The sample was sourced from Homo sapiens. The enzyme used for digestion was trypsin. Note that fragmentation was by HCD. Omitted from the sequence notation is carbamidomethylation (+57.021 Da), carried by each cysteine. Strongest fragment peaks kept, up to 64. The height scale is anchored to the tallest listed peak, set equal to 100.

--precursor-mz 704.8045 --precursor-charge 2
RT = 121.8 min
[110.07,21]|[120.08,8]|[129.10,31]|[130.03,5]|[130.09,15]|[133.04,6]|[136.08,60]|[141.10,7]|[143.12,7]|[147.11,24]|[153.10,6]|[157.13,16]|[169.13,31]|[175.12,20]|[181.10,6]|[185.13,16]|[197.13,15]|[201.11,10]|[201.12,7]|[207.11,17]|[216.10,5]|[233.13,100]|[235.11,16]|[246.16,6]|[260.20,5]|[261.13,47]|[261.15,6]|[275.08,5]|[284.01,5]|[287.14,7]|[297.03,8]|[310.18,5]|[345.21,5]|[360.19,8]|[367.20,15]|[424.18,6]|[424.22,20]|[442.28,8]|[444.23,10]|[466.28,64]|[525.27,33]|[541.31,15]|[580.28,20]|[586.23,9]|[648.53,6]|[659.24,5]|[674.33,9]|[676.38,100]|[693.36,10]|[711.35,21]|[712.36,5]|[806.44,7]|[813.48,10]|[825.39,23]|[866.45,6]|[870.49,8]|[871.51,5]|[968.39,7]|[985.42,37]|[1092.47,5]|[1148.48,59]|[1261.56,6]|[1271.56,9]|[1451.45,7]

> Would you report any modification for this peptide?
Yes, it has oxidation on M1.

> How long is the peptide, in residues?
11 residues.

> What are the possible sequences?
{"M[+15.9949]LYCNWTGGYK": 0.99}

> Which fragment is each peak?
  233.13 a2
  136.08 immonium Y
  1148.48 y9
  261.13 b2
  985.42 y8
  525.27 y5
  129.10 y1-H2O
  147.11 y1
  825.39 y7
  711.35 y6
  424.22 y4
  367.20 y3
  130.09 y1-NH3
  197.13 b2-CH4SO
  360.19 b3-CH4SO
  968.39 y8-NH3
  133.04 immonium C(cam)
  1261.56 y10
  424.18 b3
  216.10 internal TGG
  275.08 internal CN
  310.18 y2

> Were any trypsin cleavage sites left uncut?
Zero missed sites.

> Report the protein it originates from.
TM2 domain-containing protein 3 (TM2D3, Q9BRN9), residues 175 to 185.

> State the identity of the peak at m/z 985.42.
What appears at m/z 985.42 is y8, namely the last 8 residues (CNWTGGYK), charge 1+.